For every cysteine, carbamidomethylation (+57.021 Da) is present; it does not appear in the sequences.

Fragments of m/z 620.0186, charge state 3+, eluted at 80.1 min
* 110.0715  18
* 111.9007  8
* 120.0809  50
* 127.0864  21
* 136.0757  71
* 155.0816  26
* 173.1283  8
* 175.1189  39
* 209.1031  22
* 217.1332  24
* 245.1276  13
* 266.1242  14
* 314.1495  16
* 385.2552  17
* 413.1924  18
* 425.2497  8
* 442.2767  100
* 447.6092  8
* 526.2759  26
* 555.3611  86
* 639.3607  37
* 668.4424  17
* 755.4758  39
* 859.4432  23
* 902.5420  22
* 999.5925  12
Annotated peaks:
175.1189  y1
385.2552  y3
442.2767  y4
555.3611  y5
668.4424  y6
755.4758  y7
902.5420  y8
999.5925  y9
209.1031  b2
266.1242  b3
413.1924  b4
526.2759  b5
639.3607  b6
859.4432  b8
425.2497  y4-NH3
127.0864  internal GP-CO
155.0816  internal GP
217.1332  internal PF-CO
245.1276  internal PF
110.0715  immonium H
120.0809  immonium F
136.0757  immonium Y
Peptide matches: {"AHGFLLYGPFSILGPLR": "99%"}
Precursor error: +2.1 ppm; Bond coverage: 13 of 16; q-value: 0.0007; Organism: Synechococcus elongatus

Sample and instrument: The sample was prepared from Synechococcus elongatus PCC 7942 = FACHB-805. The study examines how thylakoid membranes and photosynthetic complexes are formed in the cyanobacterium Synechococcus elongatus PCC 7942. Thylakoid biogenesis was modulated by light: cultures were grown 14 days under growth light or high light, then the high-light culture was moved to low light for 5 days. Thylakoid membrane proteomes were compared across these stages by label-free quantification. For digestion, trypsin was used. Tandem mass spectra were obtained on Q Exactive.